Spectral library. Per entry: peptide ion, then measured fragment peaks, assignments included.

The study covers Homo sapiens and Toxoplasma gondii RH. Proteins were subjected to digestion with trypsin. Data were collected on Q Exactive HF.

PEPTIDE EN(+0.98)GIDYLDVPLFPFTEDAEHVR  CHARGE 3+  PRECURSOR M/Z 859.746
120.081 18 = imm. F
173.129 18
201.124 30
211.145 20 = int. PL
226.119 38
282.181 24
294.182 10
298.175 12
312.182 13
314.208 43
339.205 16
358.213 11 = int. PLF
369.177 22
392.183 14 = int. IDY
395.266 11
411.250 25 = y3+
507.212 18 = int. DYLD
511.300 38
512.201 47 = b5-H2O+
540.288 18 = y4+
566.265 17
593.367 18
600.788 25 = y10++
611.329 78 = y5+
624.384 16
665.316 14 = y11-H2O++
675.267 40 = b6-H2O+
677.317 10
679.344 48
690.358 55
694.376 29
702.370 14
713.345 14
726.355 44 = y6+
742.355 18
764.381 35
778.413 89
791.401 15
803.414 16
815.470 18
820.407 16 = y14-NH3++
839.428 21
855.392 68 = y7+
864.421 141
866.909 17
874.367 23
877.476 67
902.937 21
920.451 195
921.379 58 = b8+
941.507 92
956.442 209 = y8+
963.490 115
1020.457 89 = b9+
1047.578 25
1103.509 181 = y9+
1110.562 239
1127.581 80
1131.503 36
1164.520 41
1183.526 36 = y10-NH3+
1200.567 999 = y10+
1223.634 127
1256.640 61
1277.587 101
1347.637 119 = y11+
1501.736 321
1557.762 183 = y13+
1614.813 171
1839.912 214
Certainty: fairly high

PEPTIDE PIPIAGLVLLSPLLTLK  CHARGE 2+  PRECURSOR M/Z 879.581
147.113 11 = y1+
183.150 189 = a2+
210.771 15
211.144 120 = b2+
230.145 10
242.150 14 = int. IAG
260.199 11 = y2+
282.182 73 = int. PIA
310.213 43
324.229 23 = int. IPI
329.180 38
339.202 153 = int. PIAG
341.212 22
357.211 47
361.245 34 = y3+
373.183 35
375.209 20
407.267 27
411.265 45
424.293 144
452.286 145 = int. PIAGL
474.331 75 = y4+
485.378 33
523.353 90
551.359 104 = int. PIAGLV
566.930 65
595.406 57
664.441 132
684.465 504 = y6+
771.499 497 = y7+
774.837 227
776.821 508
778.813 137
790.870 313
792.858 693
808.886 458
810.874 138
881.572 153
884.586 444 = y8+
997.671 735 = y9+
1096.739 888 = y10+
1266.848 747 = y12+
1337.875 999 = y13+
Certainty: fairly high
Lower-ranked matches: IPPIAGLVLLSPLLTLK: very low

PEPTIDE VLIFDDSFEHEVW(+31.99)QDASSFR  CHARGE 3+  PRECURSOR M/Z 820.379
110.072 13 = imm. H
120.081 34 = imm. F
129.103 11
136.076 13
175.120 22 = y1+
185.165 94 = a2+
199.181 17
213.085 20
213.160 94 = b2+
233.166 18 = int. IF-CO
241.065 11
261.160 11 = int. IF
267.108 17 = int. EH
370.108 50
372.224 10
378.132 12 = int. FDD
396.150 13 = int. EHE
409.215 46 = y3+
427.222 15
441.146 47
447.155 25
452.208 11
465.161 18 = int. FDDS
496.253 51 = y4+
518.288 12
522.292 12
526.987 10
540.290 17
543.324 49
567.292 280 = y5+
571.755 12
597.285 23
605.300 14
612.225 14
630.249 15
642.269 18
656.414 65
659.332 28
680.307 25
682.317 105 = y6+
688.818 17
697.309 299 = y11++
703.265 20
713.335 59
721.317 27
723.400 16
729.332 23
731.257 24
754.887 23
761.828 48 = y12++
771.441 135
787.411 192
793.351 41 = y7-NH3+
804.369 27
810.375 146 = y7+
814.404 75
835.364 71 = y13++
850.342 28
860.315 68
862.435 52
878.881 276 = y14++
884.526 184
893.460 36
900.484 60
936.396 268 = y15++
943.412 52
984.456 148
993.907 453 = y16++
997.601 131
1007.379 73
1011.419 330 = y8-NH3+
1028.445 495 = y8+
1050.568 58
1058.436 226 = y17-H2O++
1067.443 999 = y17++
1098.651 114
1106.441 66
1120.464 78
1123.991 615 = y18++
1127.515 694 = y9+
1256.554 709 = y10+
1393.622 636 = y11+
1522.661 285 = y12+
Certainty: fairly high

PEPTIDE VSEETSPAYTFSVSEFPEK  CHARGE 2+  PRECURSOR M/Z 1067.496
120.081 25 = imm. F
129.103 13 = y1-H2O+
136.076 13 = imm. Y
138.056 10
169.098 14 = b2-H2O+
175.119 19
187.108 10 = b2+
201.124 12
210.026 10
213.088 15
217.083 24 = int. SE
227.104 12 = int. PE
229.119 13
233.165 26
244.094 21
258.146 12 = y2-H2O+
259.094 16 = int. EE
261.159 12
270.147 15
294.181 11
296.125 11
298.141 23 = b3-H2O+
307.145 10
328.116 19 = int. SEE-H2O
332.162 18 = int. PAY
339.168 12
342.132 22
346.125 33 = int. SEE
356.192 11
364.151 13 = int. SEF
373.210 127 = y3+
388.098 33
411.152 21
415.193 20
417.211 25
429.165 38
429.240 21
431.264 21
434.239 21
445.199 21 = b4+
447.193 23
454.174 21
473.186 18
481.159 17
484.221 21
501.185 75
516.197 27
520.276 84 = y4+
530.214 30
534.242 20
553.353 37
553.916 25
572.223 134
580.284 26
591.257 35
593.310 50
615.262 48 = b6-H2O+
631.289 46
633.288 33
643.258 136
649.309 55 = y5+
655.255 68
657.254 25
667.314 44 = y11++
684.314 39
706.281 72
710.377 51
736.351 246 = y6+
748.366 102
750.356 64
757.337 56
770.281 51
821.313 54
835.417 73 = y7+
856.431 148
920.456 143
922.458 86 = y8+
936.497 65
947.432 83
971.441 96
984.380 95
1082.477 164
1099.510 180
1148.572 99
1170.569 317 = y10+
1334.645 119
1359.652 288
1501.724 999 = y13+
1588.753 190 = y14+
Certainty: high